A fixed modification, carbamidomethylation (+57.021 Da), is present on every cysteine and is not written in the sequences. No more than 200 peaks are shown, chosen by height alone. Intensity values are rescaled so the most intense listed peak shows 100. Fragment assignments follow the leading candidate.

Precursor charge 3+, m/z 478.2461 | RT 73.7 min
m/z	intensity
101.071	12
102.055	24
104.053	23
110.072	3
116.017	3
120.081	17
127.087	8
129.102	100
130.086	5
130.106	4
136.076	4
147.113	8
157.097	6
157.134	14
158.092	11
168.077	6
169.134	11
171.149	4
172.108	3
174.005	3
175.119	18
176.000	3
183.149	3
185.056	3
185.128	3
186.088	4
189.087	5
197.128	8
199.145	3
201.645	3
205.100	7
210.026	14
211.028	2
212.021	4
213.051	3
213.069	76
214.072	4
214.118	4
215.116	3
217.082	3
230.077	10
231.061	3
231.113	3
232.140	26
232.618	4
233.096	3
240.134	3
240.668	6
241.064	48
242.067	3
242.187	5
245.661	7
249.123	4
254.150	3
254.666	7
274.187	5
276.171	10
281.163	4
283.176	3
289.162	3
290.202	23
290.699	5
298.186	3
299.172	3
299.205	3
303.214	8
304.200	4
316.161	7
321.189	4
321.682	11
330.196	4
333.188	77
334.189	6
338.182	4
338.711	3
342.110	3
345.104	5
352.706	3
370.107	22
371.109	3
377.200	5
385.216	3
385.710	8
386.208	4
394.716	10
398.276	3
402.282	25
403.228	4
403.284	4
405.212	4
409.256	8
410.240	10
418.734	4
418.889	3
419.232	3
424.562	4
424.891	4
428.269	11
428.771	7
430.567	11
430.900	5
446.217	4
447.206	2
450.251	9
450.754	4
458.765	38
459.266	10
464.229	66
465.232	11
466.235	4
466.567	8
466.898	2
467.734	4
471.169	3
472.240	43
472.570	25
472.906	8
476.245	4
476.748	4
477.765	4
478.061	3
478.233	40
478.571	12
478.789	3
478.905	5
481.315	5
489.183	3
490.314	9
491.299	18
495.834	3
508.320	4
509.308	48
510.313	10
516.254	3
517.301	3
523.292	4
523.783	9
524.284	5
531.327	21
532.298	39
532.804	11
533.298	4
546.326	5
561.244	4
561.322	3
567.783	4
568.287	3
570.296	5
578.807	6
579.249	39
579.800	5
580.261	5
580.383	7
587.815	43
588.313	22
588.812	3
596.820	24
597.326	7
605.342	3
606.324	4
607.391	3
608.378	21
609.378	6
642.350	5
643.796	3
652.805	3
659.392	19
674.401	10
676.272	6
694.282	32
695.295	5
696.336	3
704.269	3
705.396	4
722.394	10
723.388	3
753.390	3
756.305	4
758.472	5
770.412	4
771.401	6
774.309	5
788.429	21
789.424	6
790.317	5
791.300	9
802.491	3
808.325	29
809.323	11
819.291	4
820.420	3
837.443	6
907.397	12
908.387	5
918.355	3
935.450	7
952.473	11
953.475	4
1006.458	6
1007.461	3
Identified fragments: [(175.12, "y(1)+"), (232.14, "y(2)+"), (333.19, "y(3)+"), (464.23, "y(4)+"), (232.62, "y(4)++"), (694.28, "y(6)+"), (808.33, "y(7)+"), (907.40, "y(8)+"), (1006.46, "y(9)+"), (567.78, "y(10)++"), (186.09, "b(2)+"), (299.17, "b(3)+"), (215.12, "y(2)-NH3+"), (316.16, "y(3)-NH3+"), (446.22, "y(4)-H2O+"), (447.21, "y(4)-NH3+"), (561.24, "y(5)-H2O+"), (676.27, "y(6)-H2O+"), (790.32, "y(7)-H2O+"), (791.30, "y(7)-NH3+"), (168.08, "b(2)-H2O+"), (281.16, "b(3)-H2O+"), (409.26, "b(4)-H2O+"), (410.24, "b(4)-NH3+"), (508.32, "b(5)-H2O+"), (509.31, "b(5)-NH3+"), (254.67, "b(5)-H2O++"), (607.39, "b(6)-H2O+"), (608.38, "b(6)-NH3+"), (304.20, "b(6)-H2O++"), (837.44, "b(8)-NH3+"), (418.73, "b(8)-H2O++"), (952.47, "b(9)-NH3+"), (476.25, "b(9)-H2O++"), (101.07, "a(1)+"), (158.09, "a(2)+"), (472.24, "p-H2O+++"), (299.21, "int. GLK"), (345.10, "int. NDD"), (398.28, "int. GLKV"), (104.05, "imm(M)"), (334.19, "y(3)+ iso1"), (419.23, "b(8)-H2O++ iso1"), (465.23, "y(4)+ iso1"), (466.24, "y(4)+ iso2"), (472.57, "p-H2O+++ iso1"), (472.91, "p-H2O+++ iso2"), (476.75, "b(9)-H2O++ iso1"), (510.31, "b(5)-NH3+ iso1"), (568.29, "y(10)++ iso1"), (609.38, "b(6)-NH3+ iso1"), (809.32, "y(7)+ iso1"), (953.48, "b(9)-NH3+ iso1"), (1007.46, "y(9)+ iso1")]
Suggested sequence: QGLKVVNDDMTGR
Confidence in the match: 99%
Modifications: none
Mass error: +1.7 ppm
Explained intensity: 34%
Backbone bonds with an ion: 10 of 12
From protein: Protein/nucleic acid deglycase HchA (hchA, P64312)
Order taken from the database: Q1-G2

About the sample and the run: Material from Staphylococcus aureus was analysed. The sample: material: cytoplasmic proteins; method: label-free nanoLC-MS/MS. The sample was digested using trypsin.